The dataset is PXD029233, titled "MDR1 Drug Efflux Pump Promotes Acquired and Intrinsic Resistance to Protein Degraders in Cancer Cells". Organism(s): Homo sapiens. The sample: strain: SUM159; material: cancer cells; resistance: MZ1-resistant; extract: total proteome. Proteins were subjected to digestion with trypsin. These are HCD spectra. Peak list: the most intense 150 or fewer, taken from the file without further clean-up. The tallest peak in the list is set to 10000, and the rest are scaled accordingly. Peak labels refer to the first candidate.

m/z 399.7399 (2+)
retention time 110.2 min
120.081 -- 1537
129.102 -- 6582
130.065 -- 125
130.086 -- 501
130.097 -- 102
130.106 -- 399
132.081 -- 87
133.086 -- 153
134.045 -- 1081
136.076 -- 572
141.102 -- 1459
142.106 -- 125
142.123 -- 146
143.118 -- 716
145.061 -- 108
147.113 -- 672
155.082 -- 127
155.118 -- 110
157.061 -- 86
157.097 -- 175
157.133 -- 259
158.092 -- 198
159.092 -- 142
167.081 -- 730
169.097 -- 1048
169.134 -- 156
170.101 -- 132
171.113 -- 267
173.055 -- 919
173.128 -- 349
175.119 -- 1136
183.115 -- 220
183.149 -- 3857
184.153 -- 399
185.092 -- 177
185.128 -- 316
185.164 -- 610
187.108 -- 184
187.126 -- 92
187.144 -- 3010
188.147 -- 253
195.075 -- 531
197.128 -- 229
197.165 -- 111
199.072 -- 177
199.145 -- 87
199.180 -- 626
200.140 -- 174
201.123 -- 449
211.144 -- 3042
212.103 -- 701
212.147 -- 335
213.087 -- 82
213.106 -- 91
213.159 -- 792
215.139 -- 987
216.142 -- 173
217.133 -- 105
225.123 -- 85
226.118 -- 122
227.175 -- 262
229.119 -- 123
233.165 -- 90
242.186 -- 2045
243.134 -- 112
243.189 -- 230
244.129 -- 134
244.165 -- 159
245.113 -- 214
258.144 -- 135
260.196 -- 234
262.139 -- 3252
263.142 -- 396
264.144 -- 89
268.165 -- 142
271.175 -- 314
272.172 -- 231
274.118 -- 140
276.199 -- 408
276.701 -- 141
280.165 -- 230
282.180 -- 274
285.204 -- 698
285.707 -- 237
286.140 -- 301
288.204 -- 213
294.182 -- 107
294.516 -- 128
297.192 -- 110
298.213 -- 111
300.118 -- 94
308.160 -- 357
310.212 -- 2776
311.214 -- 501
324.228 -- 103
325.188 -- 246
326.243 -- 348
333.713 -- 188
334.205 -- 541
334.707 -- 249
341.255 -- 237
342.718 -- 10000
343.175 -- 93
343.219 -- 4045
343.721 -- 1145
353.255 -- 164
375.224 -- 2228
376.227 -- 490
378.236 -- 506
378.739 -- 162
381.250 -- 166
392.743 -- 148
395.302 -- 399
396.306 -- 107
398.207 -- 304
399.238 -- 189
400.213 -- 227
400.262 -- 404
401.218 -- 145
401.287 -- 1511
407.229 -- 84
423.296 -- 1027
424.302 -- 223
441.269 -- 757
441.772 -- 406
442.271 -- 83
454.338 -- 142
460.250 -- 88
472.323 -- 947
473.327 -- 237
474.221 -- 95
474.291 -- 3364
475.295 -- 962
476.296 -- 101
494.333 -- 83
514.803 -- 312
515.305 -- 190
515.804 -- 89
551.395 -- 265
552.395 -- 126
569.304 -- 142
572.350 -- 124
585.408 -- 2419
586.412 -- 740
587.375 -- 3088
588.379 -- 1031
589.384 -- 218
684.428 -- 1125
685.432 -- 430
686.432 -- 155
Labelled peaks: y1 134.045; y2 262.139; y3 375.224; y4 474.291; y5 587.375; y6 684.428; y6++ 342.718; b2 212.103; b3 325.188; y2-H2O 244.129; y2-NH3 245.113; y6-H2O++ 333.713; y6-NH3++ 334.205; a3 297.192; int(PLV) 310.212; int(LVL) 326.243; int(VLK) 341.255; int(PLVL) 423.296; int(LVLK) 454.338; int(PLVLK) 551.395; b2 isotope 213.106; y2 isotope 263.142; y2 2nd isotope 264.144; int(PLV) isotope 311.214; y6-NH3++ isotope 334.707; y6++ isotope 343.219; y6++ 2nd isotope 343.721; y3 isotope 376.227; int(PLVL) isotope 424.302; y4 isotope 475.295; y4 2nd isotope 476.296; int(PLVLK) isotope 552.395; y5 isotope 588.379; y5 2nd isotope 589.384; y6 isotope 685.432; y6 2nd isotope 686.432
Top hit: [+43.0058]-APLVLKD - 85% / other - 15%
Monoisotopic mass: 797.4647 Da
Matched intensity: 43%
Bond coverage: 6 of 6
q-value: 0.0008
From protein: Parkinson disease protein 7 (PARK7, Q99497)
Position in protein: 183-189
Protein's organism: Homo sapiens
Neutral mass: 797.465 Da
Stretches of unproven order: none